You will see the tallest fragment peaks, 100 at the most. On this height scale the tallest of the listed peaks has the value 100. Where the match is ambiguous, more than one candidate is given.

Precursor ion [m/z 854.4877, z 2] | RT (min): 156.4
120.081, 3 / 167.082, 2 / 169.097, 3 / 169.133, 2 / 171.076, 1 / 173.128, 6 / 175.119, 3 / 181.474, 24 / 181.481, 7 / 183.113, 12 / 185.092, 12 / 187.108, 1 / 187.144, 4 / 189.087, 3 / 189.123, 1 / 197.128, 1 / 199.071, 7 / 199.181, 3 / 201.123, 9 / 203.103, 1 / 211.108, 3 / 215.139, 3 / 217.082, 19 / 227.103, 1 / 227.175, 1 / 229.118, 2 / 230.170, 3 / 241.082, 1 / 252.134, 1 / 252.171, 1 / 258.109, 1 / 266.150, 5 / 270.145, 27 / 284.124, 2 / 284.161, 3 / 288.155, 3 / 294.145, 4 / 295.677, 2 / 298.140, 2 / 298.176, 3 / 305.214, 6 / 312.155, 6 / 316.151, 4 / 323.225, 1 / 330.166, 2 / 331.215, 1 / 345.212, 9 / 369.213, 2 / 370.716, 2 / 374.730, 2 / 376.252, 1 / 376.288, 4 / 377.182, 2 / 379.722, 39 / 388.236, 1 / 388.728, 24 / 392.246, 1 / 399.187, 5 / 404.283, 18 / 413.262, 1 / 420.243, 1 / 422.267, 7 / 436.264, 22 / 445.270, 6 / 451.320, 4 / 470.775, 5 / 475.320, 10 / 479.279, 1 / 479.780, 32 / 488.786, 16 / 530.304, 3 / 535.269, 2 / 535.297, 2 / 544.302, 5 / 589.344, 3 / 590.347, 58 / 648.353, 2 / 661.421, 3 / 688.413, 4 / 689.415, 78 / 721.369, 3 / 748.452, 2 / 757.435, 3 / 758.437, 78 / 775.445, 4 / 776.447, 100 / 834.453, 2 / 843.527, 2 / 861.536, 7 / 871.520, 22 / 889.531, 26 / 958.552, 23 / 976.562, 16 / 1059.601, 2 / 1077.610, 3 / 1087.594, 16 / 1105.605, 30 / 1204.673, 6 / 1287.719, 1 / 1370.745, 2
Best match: (+304.21)-VADVSISEVTTLLG
Confidence: 0.99
Elemental formula: C69[13C]7H131N15[15N]2O26
Precursor mass error: -1.1 ppm
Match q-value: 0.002
Neutral mass: 1706.961 Da
Peak annotations:
- y2, 189.123
- b1, 404.283
- b2, 475.320
- b3, 590.347
- b4, 689.415
- b5, 776.447
- b6, 889.531
- b7, 976.562
- b8, 1105.605
- b9, 1204.673
- b5-H2O, 758.437
- b6-H2O, 871.520
- b7-H2O, 958.552
- b8-H2O, 1087.594
- b10-H2O, 1287.719
- a1, 376.288
- a4, 661.421
- a5, 748.452
- a6, 861.536
- a8, 1077.610
- internal-VS-H2O, 169.097
- internal-SI-CO, 173.128
- internal-SI-H2O, 183.113
- internal-TT-H2O, 185.092
- internal-VS, 187.108
- internal-TL-CO, 187.144
- internal-SE-CO, 189.087
- internal-TL-H2O, 197.128
- internal-SE-H2O, 199.071
- internal-LL-CO, 199.181
- internal-SI, 201.123
- internal-TT, 203.103
- internal-EV-H2O, 211.108
- internal-TL, 215.139
- internal-SE, 217.082
- internal-LL, 227.175
- internal-EV, 229.118
- internal-SIS-H2O, 270.145
- internal-SIS, 288.155
- internal-SEV-H2O, 298.140
- internal-ISE-H2O, 312.155
- internal-SEV, 316.151
- internal-ISE, 330.166
- whole tag, 305.214

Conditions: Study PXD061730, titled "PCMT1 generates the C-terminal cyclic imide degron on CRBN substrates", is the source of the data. Species listed for the study: Homo sapiens and Mus musculus. Sample conditions: run type: fraction series; material: hippocampus; tmt channels: wild type and Crbn knockout mice (4 each); fraction: 10. Proteolysis: trypsin. Instrument: Orbitrap Eclipse; fragmentation: HCD.